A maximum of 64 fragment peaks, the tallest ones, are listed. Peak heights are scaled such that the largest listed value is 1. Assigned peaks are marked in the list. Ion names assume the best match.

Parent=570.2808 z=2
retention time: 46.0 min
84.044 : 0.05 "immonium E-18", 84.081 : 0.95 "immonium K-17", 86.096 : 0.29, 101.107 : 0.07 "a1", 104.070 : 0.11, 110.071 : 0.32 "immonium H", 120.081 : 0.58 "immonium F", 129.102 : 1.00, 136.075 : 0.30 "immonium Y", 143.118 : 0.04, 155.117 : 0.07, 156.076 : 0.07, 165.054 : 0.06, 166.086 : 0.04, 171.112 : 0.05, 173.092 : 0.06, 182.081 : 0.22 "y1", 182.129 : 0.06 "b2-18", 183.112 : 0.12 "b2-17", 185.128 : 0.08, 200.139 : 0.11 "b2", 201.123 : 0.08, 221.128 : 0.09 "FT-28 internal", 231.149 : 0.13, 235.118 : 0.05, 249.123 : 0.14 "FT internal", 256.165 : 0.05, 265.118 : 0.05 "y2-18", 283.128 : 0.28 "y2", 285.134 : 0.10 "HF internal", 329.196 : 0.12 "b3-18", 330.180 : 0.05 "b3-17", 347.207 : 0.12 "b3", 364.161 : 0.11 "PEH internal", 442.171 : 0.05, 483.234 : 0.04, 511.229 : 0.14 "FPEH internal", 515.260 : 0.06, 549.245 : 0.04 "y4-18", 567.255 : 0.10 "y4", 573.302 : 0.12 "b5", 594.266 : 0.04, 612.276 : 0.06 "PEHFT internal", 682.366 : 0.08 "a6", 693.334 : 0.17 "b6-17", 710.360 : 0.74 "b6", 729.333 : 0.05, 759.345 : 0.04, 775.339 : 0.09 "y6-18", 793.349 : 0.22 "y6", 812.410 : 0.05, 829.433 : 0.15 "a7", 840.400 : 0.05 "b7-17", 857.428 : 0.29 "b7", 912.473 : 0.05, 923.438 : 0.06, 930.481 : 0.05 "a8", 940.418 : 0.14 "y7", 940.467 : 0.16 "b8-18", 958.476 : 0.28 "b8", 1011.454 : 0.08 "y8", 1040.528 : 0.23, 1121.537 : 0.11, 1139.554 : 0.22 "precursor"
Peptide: KAFPEHFTY
Estimated confidence: 0.99
PTMs: none
Formula: C56H74N12O14
Theoretical neutral mass: 1138.5447 Da
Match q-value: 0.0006
Protein's organism: Homo sapiens
Measured neutral mass: 1138.547 Da
Order not fixed by the main ion series: P4-E5

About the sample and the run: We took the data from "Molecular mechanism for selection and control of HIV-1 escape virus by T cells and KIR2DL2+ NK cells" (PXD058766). The study covers Homo sapiens and Human immunodeficiency virus 1. Conditions of this sample: strain: CD4.221-C*12:02; material: B lymphoblastoid cells; treatment: HIV-1 NL4-3 infection; genotype: virus wild type; time: 3 days post infection; extract: HLA class I peptides (W6/32 immunoprecipitation); fraction: odd fraction pool. The peptides under study were measured in the absence of a protease digestion step. Spectra from Q Exactive HF.